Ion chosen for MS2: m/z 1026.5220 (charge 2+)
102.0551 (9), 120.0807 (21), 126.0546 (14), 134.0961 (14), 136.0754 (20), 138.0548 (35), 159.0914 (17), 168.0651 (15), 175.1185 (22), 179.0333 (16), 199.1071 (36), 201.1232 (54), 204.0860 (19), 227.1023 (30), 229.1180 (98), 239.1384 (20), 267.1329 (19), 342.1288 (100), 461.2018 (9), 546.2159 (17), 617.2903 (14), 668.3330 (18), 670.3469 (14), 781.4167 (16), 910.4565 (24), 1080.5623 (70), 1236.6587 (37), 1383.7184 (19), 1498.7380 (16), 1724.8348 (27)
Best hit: VEVPEDFGVGLEIASYTAR (99%)
Modifications: none
Elemental formula: C92H142N22O31
Calculated mass: 2051.0211 Da
Mass error: +4.0 ppm
Bond coverage: 10 of 18
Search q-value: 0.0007
Protein match: Cadherin-1 (Cdh1, Q9R0T4)
Taxon: Rattus norvegicus
Precursor neutral mass: 2051.029 Da
Identified fragments: 342.13 (int(PED)); 229.12 (b2); 1080.56 (y10); 201.12 (a2); 1236.66 (y12); 199.11 (int(PE-CO)); 227.10 (int(PE)); 1724.83 (y16); 910.46 (y8); 175.12 (y1); 120.08 (F immonium); 136.08 (Y immonium); 1383.72 (y13); 668.33 (y6); 546.22 (int(PEDFG)); 781.42 (y7); 1498.74 (y14); 102.06 (E immonium)

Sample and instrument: Origin (species): Rattus norvegicus. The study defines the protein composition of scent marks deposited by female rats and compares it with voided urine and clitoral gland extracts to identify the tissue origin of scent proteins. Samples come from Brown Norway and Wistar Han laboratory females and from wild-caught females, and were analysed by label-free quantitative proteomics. Sample details: method: nanoLC-MS/MS, data-dependent acquisition, label-free. Cleavage enzyme: trypsin.